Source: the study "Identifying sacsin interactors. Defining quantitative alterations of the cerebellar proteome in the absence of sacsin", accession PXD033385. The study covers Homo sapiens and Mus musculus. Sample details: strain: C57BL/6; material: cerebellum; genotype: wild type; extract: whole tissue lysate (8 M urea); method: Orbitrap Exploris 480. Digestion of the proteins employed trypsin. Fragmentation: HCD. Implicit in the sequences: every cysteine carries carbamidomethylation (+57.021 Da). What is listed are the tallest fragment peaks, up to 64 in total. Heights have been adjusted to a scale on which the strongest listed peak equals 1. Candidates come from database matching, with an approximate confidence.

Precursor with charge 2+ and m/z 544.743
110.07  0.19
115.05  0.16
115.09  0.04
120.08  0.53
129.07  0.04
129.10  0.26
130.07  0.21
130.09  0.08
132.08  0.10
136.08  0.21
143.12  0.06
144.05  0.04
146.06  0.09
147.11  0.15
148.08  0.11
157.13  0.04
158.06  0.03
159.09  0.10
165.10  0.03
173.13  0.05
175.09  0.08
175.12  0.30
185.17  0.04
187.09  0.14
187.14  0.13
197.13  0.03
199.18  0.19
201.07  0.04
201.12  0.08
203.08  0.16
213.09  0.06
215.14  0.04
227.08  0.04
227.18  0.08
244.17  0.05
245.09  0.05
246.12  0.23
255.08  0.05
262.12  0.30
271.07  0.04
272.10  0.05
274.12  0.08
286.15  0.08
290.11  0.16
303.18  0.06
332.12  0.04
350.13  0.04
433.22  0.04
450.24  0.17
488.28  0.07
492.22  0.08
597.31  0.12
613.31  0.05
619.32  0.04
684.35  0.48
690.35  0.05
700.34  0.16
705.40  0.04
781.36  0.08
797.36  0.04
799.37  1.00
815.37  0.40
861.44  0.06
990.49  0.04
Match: SW[+15.9949]DSFFQR
Confidence: more likely than not, 75%
Neutral mass: 1087.471 Da
Labelled peaks:
- 175.12: y1
- 303.18: y2
- 450.24: y3
- 597.31: y4
- 684.35: y5
- 799.37: y6
- 290.11: b2
- 286.15: y2-NH3
- 433.22: y3-NH3
- 781.36: y6-H2O
- 492.22: y7-H2O^2
- 272.10: b2-H2O
- 262.12: a2
- 332.12: DSF-H2O internal
- 350.13: DSF internal
- 120.08: imm. F
- 159.09: imm. W